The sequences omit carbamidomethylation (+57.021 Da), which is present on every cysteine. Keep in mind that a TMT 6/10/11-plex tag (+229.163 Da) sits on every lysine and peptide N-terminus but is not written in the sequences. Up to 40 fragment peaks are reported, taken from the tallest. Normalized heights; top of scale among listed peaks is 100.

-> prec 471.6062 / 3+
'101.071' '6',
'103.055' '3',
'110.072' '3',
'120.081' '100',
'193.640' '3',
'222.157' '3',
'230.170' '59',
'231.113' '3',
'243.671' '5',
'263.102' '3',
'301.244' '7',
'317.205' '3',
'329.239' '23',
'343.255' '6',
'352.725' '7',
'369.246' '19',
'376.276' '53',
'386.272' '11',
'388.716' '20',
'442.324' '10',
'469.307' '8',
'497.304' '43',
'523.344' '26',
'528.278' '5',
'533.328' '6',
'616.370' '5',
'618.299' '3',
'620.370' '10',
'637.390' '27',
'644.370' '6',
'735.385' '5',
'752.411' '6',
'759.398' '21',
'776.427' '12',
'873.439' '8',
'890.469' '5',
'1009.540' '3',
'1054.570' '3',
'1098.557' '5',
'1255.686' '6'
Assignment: RQFDNFK
Confidence in the match: high, 99%
Mods: only the fixed ones; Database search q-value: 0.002; From protein: Acidic fibroblast growth factor intracellular-binding protein (FIBP, O43427); Position in protein: 136-142; Taxon: Homo sapiens; Stretches of unproven order: Q2-F3
Explained peaks: 376.276 y1; 523.344 y2; 637.390 y3; 752.411 y4; 386.272 b1; 193.640 b1^2; 776.427 b4; 388.716 b4^2; 890.469 b5; 735.385 y4-17; 1009.540 y6-18; 497.304 b2-17; 644.370 b3-17; 759.398 b4-17; 873.439 b5-17; 263.102 int FD; 101.071 Q immonium; 120.081 F immonium; 230.170 intact tag

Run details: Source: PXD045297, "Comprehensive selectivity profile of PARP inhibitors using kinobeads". Sample source (organism): Homo sapiens. The sample: material: lysate mix of HEK293, K-562, HepG2 cells and placenta; method: kinobeads pull-down, TMT labelled. Enzyme used for proteolysis: trypsin.